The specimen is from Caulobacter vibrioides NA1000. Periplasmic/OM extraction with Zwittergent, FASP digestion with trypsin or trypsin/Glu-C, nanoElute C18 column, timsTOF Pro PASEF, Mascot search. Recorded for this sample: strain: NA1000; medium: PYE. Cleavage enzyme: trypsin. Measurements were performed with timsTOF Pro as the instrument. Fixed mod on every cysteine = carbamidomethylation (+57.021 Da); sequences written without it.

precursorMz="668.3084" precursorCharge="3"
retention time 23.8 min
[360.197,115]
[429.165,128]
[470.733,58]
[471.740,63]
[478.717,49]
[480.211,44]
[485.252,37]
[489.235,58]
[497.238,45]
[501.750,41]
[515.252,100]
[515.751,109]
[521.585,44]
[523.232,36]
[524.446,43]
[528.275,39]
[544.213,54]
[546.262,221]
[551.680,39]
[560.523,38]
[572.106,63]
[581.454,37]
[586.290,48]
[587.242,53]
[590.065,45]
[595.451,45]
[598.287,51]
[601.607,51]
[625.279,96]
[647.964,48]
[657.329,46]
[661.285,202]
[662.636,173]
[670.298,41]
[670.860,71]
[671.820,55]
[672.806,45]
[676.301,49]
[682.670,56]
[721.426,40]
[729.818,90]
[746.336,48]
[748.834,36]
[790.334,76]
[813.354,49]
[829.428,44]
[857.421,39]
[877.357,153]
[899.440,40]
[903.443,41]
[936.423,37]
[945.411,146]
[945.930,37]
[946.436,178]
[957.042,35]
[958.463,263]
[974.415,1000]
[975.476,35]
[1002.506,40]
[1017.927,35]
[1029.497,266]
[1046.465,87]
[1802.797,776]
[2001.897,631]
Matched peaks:
- 360.197: y4+
- 489.235: y5+
- 546.262: y6+
- 661.285: y7+
- 790.334: y8+
- 877.357: y9+
- 974.415: y10+
- 523.232: y11++
- 1802.797: y18+
- 945.411: y19++
- 857.421: b8+
- 958.463: b9+
- 1029.497: b10+
- 515.252: b10++
- 671.820: b13++
- 478.717: y10-H2O++
- 936.423: y19-H2O++
- 470.733: b9-H2O++
- 598.287: b12-H2O++
- 748.834: b15-H2O++
- 813.354: b16-H2O++
- 662.636: precursor-NH3+++
- 485.252: int AYHI
- 515.751: b10++ iso1
Interpretation: LSGDAYHITAPSEDGEGGAR
Certainty: secure
Runners-up: none close
Modified residues: none | Backbone bonds with an ion: 11 of 19 | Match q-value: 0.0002 | Observed mass: 2001.903 Da | Peptide ends: one end was not made by the enzyme | Order taken from the database: G3-I8, G17-R20